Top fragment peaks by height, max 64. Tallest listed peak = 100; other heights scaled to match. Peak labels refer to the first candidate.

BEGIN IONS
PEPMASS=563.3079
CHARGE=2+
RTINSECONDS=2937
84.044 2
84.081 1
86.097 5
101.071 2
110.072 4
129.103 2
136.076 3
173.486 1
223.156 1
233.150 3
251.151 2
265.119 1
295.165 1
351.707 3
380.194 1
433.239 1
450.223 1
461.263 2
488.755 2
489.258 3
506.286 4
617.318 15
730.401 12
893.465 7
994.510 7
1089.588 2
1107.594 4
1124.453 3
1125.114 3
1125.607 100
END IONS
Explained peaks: y2 +TL = 233.150, b2 +HL = 251.151, b4 +TH = 489.258, b5 +Q = 617.318, b6 +I = 730.401, b7 +Y = 893.465, b8 +T = 994.510, b8-H2O++ = 488.755, a2 = 223.156, a4 = 461.263, parent = 1125.607, imm. Q-NH3 = 84.044, imm. L/I = 86.097, imm. Q = 101.071, imm. H = 110.072, imm. Y = 136.076
Candidate: HLTHQIYTL
Probability correct: 99%
Molecular formula: C52H80N14O14
Theoretical neutral mass: 1124.5978 Da
Error: +3.0 ppm
Explained intensity: 86%
Protein match: 4-hydroxybenzoate polyprenyltransferase, mitochondrial (COQ2, Q96H96)
Species: Homo sapiens

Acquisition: Organism(s): Homo sapiens. Experimental condition: run type: fraction series; strain: SK-N-MC expressing HLA-A*02:01; material: cells; health: Ewing sarcoma; treatment: untreated; extract: HLA class I peptides (bb7.2 immunoprecipitation); fraction: 10. Protease digestion: not performed. The measurements were made on Orbitrap Fusion.